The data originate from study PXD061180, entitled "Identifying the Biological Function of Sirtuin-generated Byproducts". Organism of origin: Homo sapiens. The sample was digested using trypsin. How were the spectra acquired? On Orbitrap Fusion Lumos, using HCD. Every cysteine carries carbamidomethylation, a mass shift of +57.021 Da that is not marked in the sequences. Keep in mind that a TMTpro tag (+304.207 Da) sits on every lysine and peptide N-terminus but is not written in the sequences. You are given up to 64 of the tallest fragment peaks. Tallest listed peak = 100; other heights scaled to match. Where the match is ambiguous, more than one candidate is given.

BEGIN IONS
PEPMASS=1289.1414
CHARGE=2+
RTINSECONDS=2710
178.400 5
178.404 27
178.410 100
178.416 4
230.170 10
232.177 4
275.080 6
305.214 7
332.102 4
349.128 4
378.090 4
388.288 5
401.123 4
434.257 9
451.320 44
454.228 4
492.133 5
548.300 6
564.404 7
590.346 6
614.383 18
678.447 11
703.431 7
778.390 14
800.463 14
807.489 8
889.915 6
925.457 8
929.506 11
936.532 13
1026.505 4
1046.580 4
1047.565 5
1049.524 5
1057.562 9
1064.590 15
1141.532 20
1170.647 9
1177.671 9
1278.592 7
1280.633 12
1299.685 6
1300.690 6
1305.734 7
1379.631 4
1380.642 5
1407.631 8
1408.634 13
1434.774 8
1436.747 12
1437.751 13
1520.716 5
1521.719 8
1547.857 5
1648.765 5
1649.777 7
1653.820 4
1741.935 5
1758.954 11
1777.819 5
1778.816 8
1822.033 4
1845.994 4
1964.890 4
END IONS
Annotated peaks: {"y1+": 451.320, "y2+": 614.383, "y3+": 800.463, "y4+": 929.506, "y5+": 1057.562, "y6+": 1170.647, "y7+": 1299.685, "y8+": 1436.747, "b1+": 434.257, "b2+": 548.300, "b4+": 778.390, "b5+": 925.457, "b6+": 1026.505, "b7+": 1141.532, "b8+": 1278.592, "b9+": 1407.631, "b10+": 1520.716, "b11+": 1648.765, "b12+": 1777.819, "a9+": 1379.631, "prec-NH3++": 1280.633, "intact tag": 305.214, "y7+ iso1": 1300.690, "a9+ iso1": 1380.642, "b9+ iso1": 1408.634, "y8+ iso1": 1437.751, "b10+ iso1": 1521.719, "b11+ iso1": 1649.777, "b12+ iso1": 1778.816}
First choice: ENTEFTDHELQEWYK, 99%
Modified residues: only the fixed ones; Chemical formula: C104[13C]14H171N23[15N]4O37; Theoretical neutral mass: 2576.2680 Da; Explained intensity: 47%; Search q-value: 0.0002; Species: Homo sapiens; Neutral mass: 2576.268 Da; Order not fixed by the main ion series: T3-E4